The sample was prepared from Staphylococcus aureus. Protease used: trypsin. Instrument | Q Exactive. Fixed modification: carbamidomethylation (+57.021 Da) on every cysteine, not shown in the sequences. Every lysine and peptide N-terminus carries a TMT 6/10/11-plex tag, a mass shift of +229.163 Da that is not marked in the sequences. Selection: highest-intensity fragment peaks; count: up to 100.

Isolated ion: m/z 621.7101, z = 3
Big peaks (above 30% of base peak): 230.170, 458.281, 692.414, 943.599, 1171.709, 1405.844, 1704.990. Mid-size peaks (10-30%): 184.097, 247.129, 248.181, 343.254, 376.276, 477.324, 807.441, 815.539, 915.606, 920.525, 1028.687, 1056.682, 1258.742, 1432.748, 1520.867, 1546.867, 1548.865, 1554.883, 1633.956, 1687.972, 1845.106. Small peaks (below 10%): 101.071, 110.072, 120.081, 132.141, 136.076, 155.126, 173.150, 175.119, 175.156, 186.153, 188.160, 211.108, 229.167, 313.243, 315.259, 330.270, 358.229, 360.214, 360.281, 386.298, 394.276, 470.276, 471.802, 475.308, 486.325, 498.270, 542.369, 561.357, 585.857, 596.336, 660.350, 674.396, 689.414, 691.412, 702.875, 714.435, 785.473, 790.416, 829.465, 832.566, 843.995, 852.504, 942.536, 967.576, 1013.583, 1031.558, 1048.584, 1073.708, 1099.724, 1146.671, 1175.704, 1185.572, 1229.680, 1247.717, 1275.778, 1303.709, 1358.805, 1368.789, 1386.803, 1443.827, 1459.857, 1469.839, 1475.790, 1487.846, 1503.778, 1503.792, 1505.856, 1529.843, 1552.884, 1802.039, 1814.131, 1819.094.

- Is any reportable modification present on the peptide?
  No, none to report.

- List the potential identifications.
  LDKQIDSQTK, 0.99

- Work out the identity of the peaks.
  imm. Q 101.071
tag ion 230.170
a1 315.259
b1 343.254
y1 376.276
b2 458.281
y2 477.324
int. KQ 486.325
y4 692.414
int. DKQI 714.435
y5-17 790.416
y5 807.441
b3 815.539
a4 915.606
y6 920.525
b4 943.599
a5 1028.687
y7-17 1031.558
y7 1048.584
b5 1056.682
b6 1171.709
b7 1258.742
a8 1358.805
b8-18 1368.789
b8 1386.803
y8 1405.844
a9 1459.857
b9-18 1469.839
b9 1487.846
y9 1520.867

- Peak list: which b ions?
  b1, b2, b3, b4, b5, b6, b7, b8 and b9.

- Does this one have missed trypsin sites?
  Missed cleavage count: 1; located after K3.

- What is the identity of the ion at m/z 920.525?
  m/z: 920.525 | Ion: y6 | Description: the last 6 residues (IDSQTK), charge 1+

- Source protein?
  NDxxF motif lipoprotein (D7S40_07290, A0A641A8J4), residues 90 to 99 (shared; other genes: 11).